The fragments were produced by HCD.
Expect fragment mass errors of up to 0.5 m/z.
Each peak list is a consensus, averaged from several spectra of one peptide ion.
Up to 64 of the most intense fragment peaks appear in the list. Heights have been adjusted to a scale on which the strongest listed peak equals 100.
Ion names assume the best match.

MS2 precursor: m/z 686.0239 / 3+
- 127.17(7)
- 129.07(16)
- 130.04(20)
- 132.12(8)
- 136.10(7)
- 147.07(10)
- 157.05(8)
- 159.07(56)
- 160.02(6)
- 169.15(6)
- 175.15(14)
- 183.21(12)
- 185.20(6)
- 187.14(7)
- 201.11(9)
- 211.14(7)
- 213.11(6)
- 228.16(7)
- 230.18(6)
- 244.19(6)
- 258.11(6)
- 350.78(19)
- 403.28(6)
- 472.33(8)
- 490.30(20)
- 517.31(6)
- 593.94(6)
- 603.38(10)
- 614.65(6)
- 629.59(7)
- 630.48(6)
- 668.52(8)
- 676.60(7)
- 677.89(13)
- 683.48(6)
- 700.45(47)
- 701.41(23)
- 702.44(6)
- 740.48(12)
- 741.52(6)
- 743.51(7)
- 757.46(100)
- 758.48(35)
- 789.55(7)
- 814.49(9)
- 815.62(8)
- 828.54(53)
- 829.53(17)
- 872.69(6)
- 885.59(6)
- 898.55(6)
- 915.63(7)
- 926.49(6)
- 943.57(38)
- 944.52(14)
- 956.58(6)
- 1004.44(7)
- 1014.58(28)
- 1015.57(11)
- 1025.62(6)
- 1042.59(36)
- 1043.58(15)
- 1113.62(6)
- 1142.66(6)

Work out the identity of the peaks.
y1+ +R	175.15
y3+ +NN	403.28
y4+ +S	490.30
y5+ +L	603.38
y6+ +P	700.45
y6++	350.78
y7+ +G	757.46
y8+ +A	828.54
y9+ +W	1014.58
y10+ +V	1113.62
b2+ +KV	228.16
b8+	814.49
b9+ +E	943.57
b10+ +V	1042.59
y7-NH3+	740.48
b2-NH3+	211.14
b9-NH3+	926.49
b10-NH3+	1025.62
Imm-W	159.07
y7-NH3+ isotope	741.52
y7+ isotope	758.48
y8+ isotope	829.53
b9+ isotope	944.52
y9+ isotope	1015.57
b10+ isotope	1043.58

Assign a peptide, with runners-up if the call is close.
KVQSSNGLEVWAGPLSNNR, near certain

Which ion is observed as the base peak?
That's y7+ at m/z 757.46, in other words the last 7 residues (GPLSNNR), charge 1+.

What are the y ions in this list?
y1, y3, y4, y5, y6, y7, y8, y9 and y10.

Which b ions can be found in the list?
b2, b8, b9 and b10.